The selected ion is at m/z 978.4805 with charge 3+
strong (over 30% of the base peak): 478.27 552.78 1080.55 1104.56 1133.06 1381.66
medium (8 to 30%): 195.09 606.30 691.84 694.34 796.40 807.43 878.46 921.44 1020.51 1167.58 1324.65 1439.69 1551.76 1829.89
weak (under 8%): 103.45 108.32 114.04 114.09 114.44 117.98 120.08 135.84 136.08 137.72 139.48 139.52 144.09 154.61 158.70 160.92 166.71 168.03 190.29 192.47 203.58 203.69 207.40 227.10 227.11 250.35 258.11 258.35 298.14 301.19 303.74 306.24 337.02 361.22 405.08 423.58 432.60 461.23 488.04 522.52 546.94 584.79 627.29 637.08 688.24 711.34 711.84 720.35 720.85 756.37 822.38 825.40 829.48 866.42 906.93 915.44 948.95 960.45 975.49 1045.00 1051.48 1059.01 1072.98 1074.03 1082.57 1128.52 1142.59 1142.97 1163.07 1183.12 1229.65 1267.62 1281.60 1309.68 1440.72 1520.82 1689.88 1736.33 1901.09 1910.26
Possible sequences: {"GHPSSVAGEVVFNTGLGGYPEAITDPAYK": "firm, 99%"}
Modifications: none
Elemental formula: C132H197N33O43
Share of listed intensity explained: 58%
Cleavages seen: 16 of 28
Source protein: Carbamoyl-phosphate synthase [ammonia], mitochondrial (CPS1, P31327)
Position in protein: 62-90
Taxon: Homo sapiens
Measured neutral mass: 2932.420 Da
Order taken from the database: G1-H2, P3-E9, P20-E21, T24-D25, P26-K29
Interpreted peaks: y4 478.27; y6 694.34; y7 807.43; y8 878.46; y10 1104.56; y10++ 552.78; y11 1267.62; y12 1324.65; y13 1381.66; y15 1551.76; b2 195.09; b9 822.38; b10 921.44; b10++ 461.23; b11 1020.51; b12 1167.58; b13 1281.60; b14++ 691.84; b15 1439.69; b15++ 720.35; b19 1829.89; b19++ 915.44; y18-NH3++ 948.95; b15-H2O++ 711.34; b15-NH3++ 711.84; b17-H2O++ 796.40; b18-NH3++ 825.40; b19-NH3++ 906.93; internal PE 227.10; internal AGE 258.11; internal PEA 298.14; internal PEAITD 627.29; imm(F) 120.08; imm(Y) 136.08; b15++ 13C 720.85

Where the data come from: This one is from Homo sapiens. The sample: clinical group: histologically normal; time: adult; material: liver; extract: basic reversed-phase peptide fractionation; method: basic reversed-phase fractionation, LTQ Orbitrap Velos; fraction: 22. The fragmentation method was HCD.